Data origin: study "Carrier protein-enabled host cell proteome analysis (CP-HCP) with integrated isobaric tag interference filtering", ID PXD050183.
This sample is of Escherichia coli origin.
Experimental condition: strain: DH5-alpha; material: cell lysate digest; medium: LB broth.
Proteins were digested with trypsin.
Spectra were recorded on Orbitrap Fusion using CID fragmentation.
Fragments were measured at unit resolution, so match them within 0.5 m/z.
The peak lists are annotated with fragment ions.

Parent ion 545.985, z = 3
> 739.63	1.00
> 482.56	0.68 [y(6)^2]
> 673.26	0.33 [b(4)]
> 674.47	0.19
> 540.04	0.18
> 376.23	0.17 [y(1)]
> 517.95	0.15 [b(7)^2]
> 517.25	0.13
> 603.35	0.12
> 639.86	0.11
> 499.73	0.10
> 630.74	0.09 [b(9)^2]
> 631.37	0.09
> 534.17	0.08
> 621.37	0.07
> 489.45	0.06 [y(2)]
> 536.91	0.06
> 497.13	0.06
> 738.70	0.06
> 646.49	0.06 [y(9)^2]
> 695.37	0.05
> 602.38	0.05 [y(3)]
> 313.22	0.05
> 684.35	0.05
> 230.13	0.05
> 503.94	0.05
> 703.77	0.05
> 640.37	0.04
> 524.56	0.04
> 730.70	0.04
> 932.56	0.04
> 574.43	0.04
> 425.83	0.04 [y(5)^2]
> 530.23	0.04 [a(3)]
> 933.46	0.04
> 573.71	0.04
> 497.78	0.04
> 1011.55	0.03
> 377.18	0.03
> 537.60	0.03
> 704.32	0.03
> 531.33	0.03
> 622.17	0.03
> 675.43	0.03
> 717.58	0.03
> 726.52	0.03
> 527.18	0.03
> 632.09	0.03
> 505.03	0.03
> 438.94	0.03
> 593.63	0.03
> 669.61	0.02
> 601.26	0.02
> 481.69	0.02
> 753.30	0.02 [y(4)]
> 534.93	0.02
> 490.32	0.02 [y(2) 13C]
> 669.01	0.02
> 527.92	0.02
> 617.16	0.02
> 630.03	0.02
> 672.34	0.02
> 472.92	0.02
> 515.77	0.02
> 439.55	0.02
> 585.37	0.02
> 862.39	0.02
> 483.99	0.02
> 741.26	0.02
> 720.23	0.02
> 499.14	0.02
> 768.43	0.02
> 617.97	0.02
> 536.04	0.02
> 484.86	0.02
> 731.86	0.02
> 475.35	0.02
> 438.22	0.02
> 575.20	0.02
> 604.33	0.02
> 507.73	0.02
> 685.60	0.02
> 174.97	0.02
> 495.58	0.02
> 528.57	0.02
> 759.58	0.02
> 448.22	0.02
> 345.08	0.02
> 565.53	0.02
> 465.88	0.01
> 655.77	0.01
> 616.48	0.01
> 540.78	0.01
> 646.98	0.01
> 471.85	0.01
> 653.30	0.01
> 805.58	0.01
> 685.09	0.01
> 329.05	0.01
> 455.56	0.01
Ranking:
- [TMT6plex]-DVNDLPELLK[TMT6plex] with a sodium ion in place of a proton (+21.982 Da); the site is not settled [90%]
Source protein: Inorganic pyrophosphatase (ppa, P0A7B0)
Residues: 123-132
Observed mass: 1634.933 Da